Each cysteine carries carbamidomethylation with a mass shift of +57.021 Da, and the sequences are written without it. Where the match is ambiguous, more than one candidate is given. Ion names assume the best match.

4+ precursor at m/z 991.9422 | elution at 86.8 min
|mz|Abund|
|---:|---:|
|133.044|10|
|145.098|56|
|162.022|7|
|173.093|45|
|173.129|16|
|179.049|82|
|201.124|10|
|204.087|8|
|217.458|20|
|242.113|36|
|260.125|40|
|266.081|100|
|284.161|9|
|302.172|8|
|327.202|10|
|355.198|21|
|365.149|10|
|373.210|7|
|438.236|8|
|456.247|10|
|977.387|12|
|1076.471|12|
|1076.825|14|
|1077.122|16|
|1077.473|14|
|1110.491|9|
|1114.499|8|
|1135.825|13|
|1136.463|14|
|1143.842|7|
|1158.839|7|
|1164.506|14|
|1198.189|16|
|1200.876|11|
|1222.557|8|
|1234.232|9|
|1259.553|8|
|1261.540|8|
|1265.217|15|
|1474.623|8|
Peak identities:
imm C(cam): 133.044
a2: 145.098
b2: 173.093
int(SL-CO): 173.129
y1: 179.049
int(SL): 201.124
b3-H2O: 242.113
b3: 260.125
y2: 266.081
int(SLT-H2O): 284.161
int(SLT): 302.172
b4-H2O: 355.198
y3: 365.149
b4: 373.210
b5-H2O: 456.247
y8: 977.387
y33^3+: 1164.506
y34^3+: 1198.189
b35^3+: 1200.876
y11: 1261.540
Proposed sequence: TASLTSASSVDGSRPQACTHSESSEGLGQVNHTMEVSC
Certainty: fairly confident, 90%
Modified residues: only the fixed ones | Chemical formula: C156H254N50O65S3 | Theoretical neutral mass: 3963.7269 Da | Cleavages seen: 9 of 37 | Neutral mass: 3963.740 Da | Order not shown by the fragments: T1-A2, S6-L27, G28-V30, N31-E35

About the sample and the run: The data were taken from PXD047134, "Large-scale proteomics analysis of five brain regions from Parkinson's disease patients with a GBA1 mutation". Sample species: Homo sapiens. Experimental condition: material: brain tissue; clinical group: idiopathic Parkinson's disease. The sample was digested using trypsin. MS instrument: Q Exactive HF | fragmentation: HCD.